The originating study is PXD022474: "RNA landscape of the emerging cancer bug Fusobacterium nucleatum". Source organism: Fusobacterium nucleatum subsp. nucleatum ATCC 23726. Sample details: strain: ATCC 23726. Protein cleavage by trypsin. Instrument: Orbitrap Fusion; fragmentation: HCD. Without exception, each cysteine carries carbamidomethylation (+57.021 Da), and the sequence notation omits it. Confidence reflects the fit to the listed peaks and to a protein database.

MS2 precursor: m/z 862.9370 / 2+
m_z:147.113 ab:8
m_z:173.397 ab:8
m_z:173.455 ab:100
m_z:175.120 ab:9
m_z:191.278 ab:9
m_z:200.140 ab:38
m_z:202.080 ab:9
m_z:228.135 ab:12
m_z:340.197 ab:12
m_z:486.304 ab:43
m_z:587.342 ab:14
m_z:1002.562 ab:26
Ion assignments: 147.113 is y1 | 486.304 is y4 | 587.342 is y5 | 1002.562 is y10 | 228.135 is b2 | 200.140 is a2 | 340.197 is int PNK
Possible sequences: {"NISNFM(ox)GASSITPNKK": "fairly confident, 90%"}
Elemental formula: C73H121N21O25S
Precursor error: +1.8 ppm
Matched intensity: 53%
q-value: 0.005
Protein match: Bifunctional protein RfaE, domain I (rfaE, D5RFR1)
Position in protein: 187-202
Taxon: Fusobacterium nucleatum
Order not shown by the fragments: N1-I2, S3-M6, G7-I11, P13-K15